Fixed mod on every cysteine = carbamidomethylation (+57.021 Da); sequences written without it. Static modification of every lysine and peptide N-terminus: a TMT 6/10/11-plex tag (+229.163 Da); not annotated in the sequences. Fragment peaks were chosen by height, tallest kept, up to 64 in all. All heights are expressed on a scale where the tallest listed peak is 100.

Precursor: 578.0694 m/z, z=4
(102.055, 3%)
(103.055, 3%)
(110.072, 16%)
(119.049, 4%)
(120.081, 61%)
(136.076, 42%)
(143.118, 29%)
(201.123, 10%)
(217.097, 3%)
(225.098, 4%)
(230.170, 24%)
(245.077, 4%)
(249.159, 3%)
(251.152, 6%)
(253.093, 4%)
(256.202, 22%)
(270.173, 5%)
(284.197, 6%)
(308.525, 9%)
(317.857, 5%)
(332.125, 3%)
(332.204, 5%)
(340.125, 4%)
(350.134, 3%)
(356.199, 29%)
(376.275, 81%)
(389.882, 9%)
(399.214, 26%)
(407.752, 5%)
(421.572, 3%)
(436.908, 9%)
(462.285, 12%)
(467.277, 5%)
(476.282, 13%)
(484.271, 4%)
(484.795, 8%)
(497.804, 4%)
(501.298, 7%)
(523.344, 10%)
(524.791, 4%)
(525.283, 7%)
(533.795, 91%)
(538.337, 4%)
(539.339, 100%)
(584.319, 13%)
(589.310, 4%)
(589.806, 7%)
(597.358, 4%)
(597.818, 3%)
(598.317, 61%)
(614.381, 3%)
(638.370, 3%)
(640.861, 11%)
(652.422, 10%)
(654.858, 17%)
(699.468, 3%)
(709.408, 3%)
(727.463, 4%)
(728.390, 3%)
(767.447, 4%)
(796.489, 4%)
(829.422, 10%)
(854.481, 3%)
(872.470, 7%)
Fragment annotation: immonium E (102.06); immonium H (110.07); immonium F (120.08); immonium Y (136.08); int IS (201.12); int SH (225.10); whole tag (230.17); int DE (245.08); b2^2 (251.15); int HD (253.09); y2^2 (270.17); b6^3 (317.86); int FSD-18 (332.13); int SHD (340.13); int FSD (350.13); b7^3 (356.20); y1 (376.28); b8^3 (399.21); b5^2 (407.75); b9^3 (436.91); b6-18^2 (467.28); b6^2 (476.28); b2-17 (484.27); b2 (501.30); b7-18^2 (524.79); b7-17^2 (525.28); b7^2 (533.80); y2 (539.34); b8-18^2 (589.31); b8-17^2 (589.81); b3-17 (597.36); b8^2 (598.32); b3 (614.38); y3 (652.42); b9^2 (654.86); a4 (699.47); b4 (727.46); b10^2 (728.39); y4 (767.45); b5-18 (796.49); b12^2 (829.42); y5 (854.48)
Possible identities:
1. RDLISHDELFSDIYK (almost certain)
Elemental formula: C99[13C]8H167N23[15N]2O31 | Theoretical neutral mass: 2308.2469 Da | Backbone bonds with an ion: 13 of 14 | Residues the ladder does not order: R1-D2

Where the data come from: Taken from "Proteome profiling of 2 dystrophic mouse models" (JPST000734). The specimen is from Mus musculus. Proteins were subjected to digestion with trypsin. Data were collected with HCD fragmentation on Q Exactive.